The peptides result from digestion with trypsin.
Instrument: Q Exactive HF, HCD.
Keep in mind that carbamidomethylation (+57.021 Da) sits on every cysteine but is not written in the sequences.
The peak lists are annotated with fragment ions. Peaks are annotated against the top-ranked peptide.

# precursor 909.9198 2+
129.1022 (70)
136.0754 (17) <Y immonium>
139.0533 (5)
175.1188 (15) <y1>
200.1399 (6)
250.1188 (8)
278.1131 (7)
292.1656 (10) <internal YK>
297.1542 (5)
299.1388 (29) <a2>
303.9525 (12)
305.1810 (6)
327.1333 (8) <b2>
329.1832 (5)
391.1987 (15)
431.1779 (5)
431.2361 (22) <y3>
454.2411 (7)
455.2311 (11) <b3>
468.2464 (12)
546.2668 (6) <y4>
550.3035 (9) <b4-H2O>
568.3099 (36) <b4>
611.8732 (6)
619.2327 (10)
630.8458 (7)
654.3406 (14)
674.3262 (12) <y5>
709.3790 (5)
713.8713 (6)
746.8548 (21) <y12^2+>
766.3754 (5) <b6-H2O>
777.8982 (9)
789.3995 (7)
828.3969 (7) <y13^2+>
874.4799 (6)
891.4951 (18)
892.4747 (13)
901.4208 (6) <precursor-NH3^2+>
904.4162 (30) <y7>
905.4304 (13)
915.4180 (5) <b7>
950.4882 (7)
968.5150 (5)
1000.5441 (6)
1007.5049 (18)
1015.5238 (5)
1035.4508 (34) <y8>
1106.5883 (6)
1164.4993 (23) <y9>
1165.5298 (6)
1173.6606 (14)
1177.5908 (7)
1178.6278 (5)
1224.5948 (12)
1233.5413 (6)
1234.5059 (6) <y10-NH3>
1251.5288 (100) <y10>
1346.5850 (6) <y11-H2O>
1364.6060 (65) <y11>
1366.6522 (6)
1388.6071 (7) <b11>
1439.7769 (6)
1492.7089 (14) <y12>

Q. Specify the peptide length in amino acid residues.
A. 14 residues in total.

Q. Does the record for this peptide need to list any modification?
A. Negative.

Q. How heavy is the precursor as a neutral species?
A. Computed: 1817.825 Da. Method: (m/z − 1.00728) × 2.

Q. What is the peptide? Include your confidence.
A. {"YYKLSEMTEQDQQR": 0.99}